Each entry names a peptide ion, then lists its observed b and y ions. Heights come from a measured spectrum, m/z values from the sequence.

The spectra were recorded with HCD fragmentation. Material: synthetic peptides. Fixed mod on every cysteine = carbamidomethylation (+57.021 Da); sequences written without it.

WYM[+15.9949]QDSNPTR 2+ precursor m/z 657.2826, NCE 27
<pre>
#1 (175.1190,8) [y1]
#2 (276.1666,5) [y2]
#3 (350.1499,25) [b2]
#4 (373.2194,58) [y3]
#5 (482.7113,36) [y8^2]
#6 (487.2623,14) [y4]
#7 (497.1853,22) [b3]
#8 (564.2429,26) [y9^2]
#9 (574.2944,40) [y5]
#10 (689.3213,35) [y6]
#11 (740.2708,6) [b5]
#12 (817.3799,66) [y7]
#13 (827.3029,2) [b6]
#14 (941.3458,5) [b7]
#15 (964.4153,100) [y8]
#16 (1127.4786,27) [y9]
</pre>

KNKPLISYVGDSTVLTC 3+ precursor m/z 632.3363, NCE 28
<pre>
#1 (179.0485,100) [y1]
#2 (243.1452,3) [b2]
#3 (280.0962,98) [y2]
#4 (371.2401,4) [b3]
#5 (393.1802,13) [y3]
#6 (472.7818,4) [b8^2]
#7 (522.3160,4) [b9^2]
#8 (581.3770,3) [b5]
#9 (608.3402,5) [b11^2]
#10 (651.8563,3) [b12^2]
#11 (702.3801,18) [b13^2]
#12 (751.9143,34) [b14^2]
#13 (781.4930,3) [b7]
#14 (808.4564,20) [b15^2]
#15 (858.9802,10) [b16^2]
#16 (944.5564,3) [b8]
#17 (1043.6248,3) [b9]
#18 (1403.7529,1) [b13]
#19 (1502.8213,1) [b14]
</pre>

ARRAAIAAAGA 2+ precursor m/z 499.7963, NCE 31
<pre>
#1 (147.0764,29) [y2]
#2 (218.1135,15) [y3]
#3 (228.1455,4) [b2]
#4 (263.6641,3) [b5^2]
#5 (289.1506,5) [y4]
#6 (320.2061,8) [b6^2]
#7 (355.7246,17) [b7^2]
#8 (391.2432,34) [b8^2]
#9 (426.7617,47) [b9^2]
#10 (455.2725,36) [b10^2]
#11 (464.2778,100) [y10^2]
#12 (771.4471,5) [y9]
#13 (781.4791,6) [b8]
</pre>

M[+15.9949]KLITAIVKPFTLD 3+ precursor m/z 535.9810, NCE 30
<pre>
#1 (134.0448,100) [y1]
#2 (247.1288,45) [y2]
#3 (276.1376,29) [b2]
#4 (302.1804,3) [b5^2]
#5 (337.6989,10) [b6^2]
#6 (348.1765,4) [y3]
#7 (389.2217,42) [b3]
#8 (394.2409,3) [b7^2]
#9 (443.7751,1) [b8^2]
#10 (466.7762,2) [y8^2]
#11 (502.3058,35) [b4]
#12 (592.2977,39) [y5]
#13 (603.3535,21) [b5]
#14 (609.3607,1) [y11^2]
#15 (629.8832,15) [b11^2]
#16 (674.3906,94) [b6]
#17 (680.4070,30) [b12^2]
#18 (720.3926,30) [y6]
#19 (736.9491,5) [b13^2]
#20 (787.4746,45) [b7]
#21 (819.4611,39) [y7]
#22 (886.5430,44) [b8]
#23 (932.5452,8) [y8]
#24 (1003.5823,3) [y9]
#25 (1014.6380,7) [b9]
</pre>

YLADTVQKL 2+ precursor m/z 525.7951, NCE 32
<pre>
#1 (132.1019,6) [y1]
#2 (260.1969,30) [y2]
#3 (277.1547,44) [b2]
#4 (388.2554,19) [y3]
#5 (463.2187,2) [b4]
#6 (487.3239,7) [y4]
#7 (588.3715,20) [y5]
#8 (703.3985,19) [y6]
#9 (774.4356,100) [y7]
#10 (887.5197,19) [y8]
</pre>

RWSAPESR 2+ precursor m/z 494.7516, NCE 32
<pre>
#1 (175.1190,17) [y1]
#2 (262.1510,100) [y2]
#3 (299.6584,2) [b5^2]
#4 (343.1877,2) [b2]
#5 (430.2197,3) [b3]
#6 (488.2463,6) [y4]
#7 (501.2568,22) [b4]
#8 (559.2834,4) [y5]
#9 (598.3096,2) [b5]
#10 (646.3155,15) [y6]
#11 (727.3522,72) [b6]
#12 (814.3842,10) [b7]
#13 (832.3948,32) [y7]
</pre>

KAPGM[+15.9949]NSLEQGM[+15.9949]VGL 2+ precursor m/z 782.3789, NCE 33
<pre>
#1 (132.1019,14) [y1]
#2 (189.1234,38) [y2]
#3 (200.1394,42) [b2]
#4 (288.1918,36) [y3]
#5 (351.6656,7) [b7^2]
#6 (354.2136,3) [b4]
#7 (408.2076,4) [b8^2]
#8 (435.2272,5) [y4]
#9 (472.7289,11) [b9^2]
#10 (492.2487,5) [y5]
#11 (501.2490,7) [b5]
#12 (536.7582,12) [b10^2]
#13 (565.2690,100) [b11^2]
#14 (615.2919,8) [b6]
#15 (620.3073,4) [y6]
#16 (638.7867,23) [b12^2]
#17 (688.3209,3) [b13^2]
#18 (702.3239,8) [b7]
#19 (815.4080,20) [b8]
#20 (862.4339,1) [y8]
#21 (944.4506,23) [b9]
#22 (1072.5092,11) [b10]
#23 (1129.5306,19) [b11]
#24 (1276.5660,7) [b12]
</pre>

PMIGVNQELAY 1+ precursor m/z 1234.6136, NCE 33
<pre>
#1 (182.0812,4) [y1]
#2 (229.1005,81) [b2]
#3 (253.1183,5) [y2]
#4 (342.1846,59) [b3]
#5 (399.2061,100) [b4]
#6 (495.2449,13) [y4]
#7 (498.2745,72) [b5]
#8 (612.3174,45) [b6]
#9 (623.3035,6) [y5]
#10 (740.3760,48) [b7]
#11 (869.4186,78) [b8]
#12 (982.5026,35) [b9]
#13 (1006.5204,7) [y9]
#14 (1053.5398,20) [b10]
</pre>

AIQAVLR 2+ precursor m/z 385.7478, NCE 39
<pre>
#1 (175.1190,100) [y1]
#2 (185.1284,14) [b2]
#3 (288.2030,46) [y2]
#4 (313.1870,4) [b3]
#5 (387.2714,36) [y3]
#6 (458.3085,67) [y4]
#7 (586.3671,82) [y5]
#8 (699.4512,2) [y6]
</pre>

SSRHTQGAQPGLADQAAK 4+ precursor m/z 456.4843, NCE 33
<pre>
#1 (147.1128,6) [y1]
#2 (218.1499,8) [y2]
#3 (289.1870,9) [y3]
#4 (331.1725,2) [b3]
#5 (349.1725,5) [b6^2]
#6 (377.6832,21) [b7^2]
#7 (413.2017,33) [b8^2]
#8 (417.2456,10) [y4]
#9 (435.7376,5) [y9^2]
#10 (468.2314,11) [b4]
#11 (477.2310,100) [b9^2]
#12 (499.7669,2) [y10^2]
#13 (525.7574,2) [b10^2]
#14 (532.2725,19) [y5]
#15 (554.2681,17) [b11^2]
#16 (569.2791,3) [b5]
#17 (603.3097,45) [y6]
#18 (697.3376,5) [b6]
#19 (716.3937,14) [y7]
#20 (754.3591,3) [b7]
#21 (773.4152,8) [y8]
#22 (825.3962,20) [b8]
#23 (870.4680,2) [y9]
#24 (953.4548,11) [b9]
</pre>

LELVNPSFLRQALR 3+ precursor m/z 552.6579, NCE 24
<pre>
#1 (243.1339,29) [b2]
#2 (356.2180,8) [b3]
#3 (455.2864,2) [b4]
#4 (544.3222,15) [y9^2]
#5 (601.3436,33) [y10^2]
#6 (650.8779,36) [y11^2]
#7 (707.4199,100) [y12^2]
#8 (771.9412,20) [y13^2]
</pre>

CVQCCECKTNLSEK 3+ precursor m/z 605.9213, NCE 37
<pre>
#1 (147.1128,89) [y1]
#2 (260.1064,72) [b2]
#3 (276.1554,39) [y2]
#4 (363.1874,100) [y3]
#5 (388.1649,28) [b3]
#6 (476.2715,33) [y4]
#7 (490.2475,17) [y8^2]
#8 (590.3144,44) [y5]
#9 (634.7841,28) [y10^2]
#10 (691.3621,78) [y6]
#11 (714.7994,44) [y11^2]
#12 (778.8287,11) [y12^2]
#13 (819.4570,33) [y7]
#14 (979.4877,33) [y8]
#15 (1108.5303,22) [y9]
#16 (1268.5609,22) [y10]
#17 (1428.5916,6) [y11]
</pre>

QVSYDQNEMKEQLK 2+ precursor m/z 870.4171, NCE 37
<pre>
#1 (147.1128,100) [y1]
#2 (228.1343,91) [b2]
#3 (260.1969,69) [y2]
#4 (315.1663,37) [b3]
#5 (388.2554,40) [y3]
#6 (517.2980,74) [y4]
#7 (645.3930,71) [y5]
#8 (776.4335,51) [y6]
#9 (905.4761,40) [y7]
#10 (1019.5190,23) [y8]
#11 (1147.5776,17) [y9]
#12 (1262.6045,46) [y10]
#13 (1425.6678,17) [y11]
#14 (1512.6998,51) [y12]
</pre>

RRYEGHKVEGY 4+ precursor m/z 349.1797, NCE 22
<pre>
#1 (182.0812,36) [y1]
#2 (239.1026,10) [y2]
#3 (267.1368,7) [b6^3]
#4 (303.1613,5) [b4^2]
#5 (309.8351,14) [b7^3]
#6 (342.8579,12) [b8^3]
#7 (385.8721,17) [b9^3]
#8 (400.2015,19) [b6^2]
#9 (404.8793,100) [b10^3]
#10 (464.2490,12) [b7^2]
#11 (513.7832,2) [b8^2]
#12 (595.3086,5) [y5]
</pre>